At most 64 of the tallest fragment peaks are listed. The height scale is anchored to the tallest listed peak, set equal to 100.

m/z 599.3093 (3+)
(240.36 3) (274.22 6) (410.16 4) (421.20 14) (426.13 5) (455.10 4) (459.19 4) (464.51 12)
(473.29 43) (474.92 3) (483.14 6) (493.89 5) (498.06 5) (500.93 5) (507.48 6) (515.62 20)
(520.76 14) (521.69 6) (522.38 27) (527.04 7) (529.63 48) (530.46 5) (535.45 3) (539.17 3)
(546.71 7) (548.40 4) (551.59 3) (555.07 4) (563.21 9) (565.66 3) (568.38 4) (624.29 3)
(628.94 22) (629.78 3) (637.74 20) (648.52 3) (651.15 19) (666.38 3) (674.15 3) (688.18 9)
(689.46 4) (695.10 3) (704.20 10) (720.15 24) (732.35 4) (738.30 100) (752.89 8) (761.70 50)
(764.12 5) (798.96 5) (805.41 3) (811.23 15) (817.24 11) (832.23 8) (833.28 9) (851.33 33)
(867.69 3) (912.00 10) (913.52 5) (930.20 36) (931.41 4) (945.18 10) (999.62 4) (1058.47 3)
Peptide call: KC(cam)SSLQQLISETM(ox)VR
Confidence: very high
Modifications: carbamidomethylation on C2 and oxidation on M13; Molecular formula: C73H130N22O26S2; Bonds covered: 9 of 14; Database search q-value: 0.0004; Protein's organism: Mus musculus; Measured neutral mass: 1794.906 Da
Annotation: {"274.22": "y2", "421.20": "y3", "426.13": "y7(2+)", "464.51": "b8-18(2+) or b8-17(2+)", "473.29": "b8(2+)", "520.76": "b9-18(2+)", "522.38": "y4", "529.63": "b9(2+)", "546.71": "y9(2+)", "628.94": "b11-18(2+)", "637.74": "b11(2+)", "651.15": "y5", "688.18": "b12(2+)", "704.20": "b6", "720.15": "y6-18", "738.30": "y6", "752.89": "b13-18(2+)", "761.70": "b13(2+)", "811.23": "b14(2+)", "832.23": "b7", "833.28": "y7-18", "851.33": "y7", "945.18": "b8", "1058.47": "b9"}

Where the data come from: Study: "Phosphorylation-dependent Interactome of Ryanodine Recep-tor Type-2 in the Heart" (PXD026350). Organism: Mus musculus. Conditions of this sample: material: heart ventricle lysate. Digestion protease: trypsin. Fragmentation: CID; instrument: LTQ Orbitrap Discovery. Low-resolution MS/MS; allow 0.5 m/z on fragment masses.